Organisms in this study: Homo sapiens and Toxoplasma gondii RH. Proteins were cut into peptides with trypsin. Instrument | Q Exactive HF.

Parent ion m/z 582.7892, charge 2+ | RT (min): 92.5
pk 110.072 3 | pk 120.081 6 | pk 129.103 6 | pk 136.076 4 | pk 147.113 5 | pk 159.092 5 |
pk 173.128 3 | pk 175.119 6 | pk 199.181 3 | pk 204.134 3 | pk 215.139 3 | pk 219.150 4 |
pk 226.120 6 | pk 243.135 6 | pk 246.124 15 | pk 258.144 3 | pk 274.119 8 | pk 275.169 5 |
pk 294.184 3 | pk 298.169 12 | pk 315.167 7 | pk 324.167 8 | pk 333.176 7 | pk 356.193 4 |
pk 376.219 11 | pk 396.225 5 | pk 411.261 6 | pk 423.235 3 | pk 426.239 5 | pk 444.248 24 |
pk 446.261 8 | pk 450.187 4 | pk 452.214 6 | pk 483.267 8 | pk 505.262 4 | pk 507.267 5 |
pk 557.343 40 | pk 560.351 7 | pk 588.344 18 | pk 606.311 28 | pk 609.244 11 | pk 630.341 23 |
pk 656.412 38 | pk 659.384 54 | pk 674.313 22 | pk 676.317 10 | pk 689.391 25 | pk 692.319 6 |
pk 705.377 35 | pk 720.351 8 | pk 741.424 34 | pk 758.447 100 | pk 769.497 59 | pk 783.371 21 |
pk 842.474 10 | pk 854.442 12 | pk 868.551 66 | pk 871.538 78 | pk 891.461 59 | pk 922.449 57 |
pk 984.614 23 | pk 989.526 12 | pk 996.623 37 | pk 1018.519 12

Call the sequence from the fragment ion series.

The uncharged mass of the precursor at m/z 582.7892 (2+) is 1163.564 Da.

In the y series, reading runs from the C-terminus and begins at water plus a proton (19.018):
y1 147.113: +128.095 = K
y2 275.169: +128.056 = Q
y3 376.219: +101.050 = T
y4 505.262: +129.043 = E
y5 606.311: +101.049 = T
y6 705.377: +99.066 = V
y7 891.461: +186.084 = W
Difference between MH+ and the last y ion: 273.11 = maybe C(+57.02) + L/I, or S + W; order not shown

These steps get as far as [gap 273.11]WVTETQK, leaving the gaps open.

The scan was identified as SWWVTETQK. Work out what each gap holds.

Gap 273.11 -> SW (273.111)
Its calculated mass is 1163.561 Da, and the precursor gives 1163.564.

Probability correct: 99%
Annotation: y(7) = 891.461, y(6) = 705.377, y(5) = 606.311, a(2) = 246.124, y(3) = 376.219, b(2) = 274.119, y(1)-18 = 129.103, Imm-W = 159.092, y(2) = 275.169, y(1) = 147.113, y(4) = 505.262, y(2)-17 = 258.144
Probably co-isolated: APQVLVLAPTR, charge 2, m/z 582.86; its peaks: y(1) = 175.119, b(4) = 396.225, y(5) = 557.343, y(6) = 656.412, y(7) = 769.497, y(9) = 996.623